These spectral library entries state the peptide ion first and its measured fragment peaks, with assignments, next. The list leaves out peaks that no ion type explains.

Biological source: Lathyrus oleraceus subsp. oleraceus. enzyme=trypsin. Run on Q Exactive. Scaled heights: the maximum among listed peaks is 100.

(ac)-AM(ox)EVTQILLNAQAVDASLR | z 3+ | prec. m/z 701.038
158.092 18 y1-NH3
197.092 11 b2-CH4SO
200.103 14 internal-AQ
201.123 9 internal-VT
228.134 10 internal-LN
230.113 47 internal-TQ
259.074 23 internal-M(ox)E-H2O
261.090 97 b2
277.085 56 internal-M(ox)E
299.171 11 internal-LNA
343.197 16 internal-TQI
375.235 9 y3
385.183 11 internal-NAQA
390.133 88 b3
446.272 100 y4
489.201 35 b4
561.299 31 y5
572.237 21 b5-H2O
590.250 15 b5
660.368 22 y6
731.404 40 y7
841.449 10 y8-H2O
859.464 29 y8
930.504 25 y9
1044.542 37 y10
1157.624 10 y11
1270.714 10 y12
Posterior probability: 99%